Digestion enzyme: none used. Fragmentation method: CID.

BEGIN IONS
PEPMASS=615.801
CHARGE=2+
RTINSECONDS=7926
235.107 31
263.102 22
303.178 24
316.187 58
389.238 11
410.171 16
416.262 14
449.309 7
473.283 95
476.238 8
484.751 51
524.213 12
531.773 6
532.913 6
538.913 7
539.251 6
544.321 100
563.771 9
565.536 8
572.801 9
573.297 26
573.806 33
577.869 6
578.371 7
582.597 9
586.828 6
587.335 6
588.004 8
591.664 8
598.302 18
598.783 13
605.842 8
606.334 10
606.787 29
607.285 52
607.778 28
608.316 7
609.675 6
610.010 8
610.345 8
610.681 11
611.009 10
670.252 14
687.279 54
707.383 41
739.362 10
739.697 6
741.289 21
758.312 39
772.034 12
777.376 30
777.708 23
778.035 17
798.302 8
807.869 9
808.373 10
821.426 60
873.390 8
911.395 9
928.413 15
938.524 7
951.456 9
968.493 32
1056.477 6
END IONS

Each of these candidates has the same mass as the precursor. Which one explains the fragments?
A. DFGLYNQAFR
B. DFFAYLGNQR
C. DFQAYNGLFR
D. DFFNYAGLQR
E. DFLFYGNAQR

Choice D, DFFNYAGLQR. Matched b and y ion counts: 4 for A, 9 for B, 5 for C, 15 for D and 6 for E.

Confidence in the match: 99%
Matched peaks: 235.107 = a2, 263.102 = b2, 303.178 = y2, 410.171 = b3, 416.262 = y3, 473.283 = y4, 476.238 = y8-NH3²⁺, 484.751 = y8²⁺, 524.213 = b4, 544.321 = y5, 606.787 = p-H2O²⁺, 607.285 = p-NH3²⁺, 670.252 = b5-NH3, 687.279 = b5, 707.383 = y6, 741.289 = b6-NH3, 758.312 = b6, 798.302 = b7-NH3, 821.426 = y7, 911.395 = b8-NH3, 928.413 = b8, 968.493 = y8, 1056.477 = b9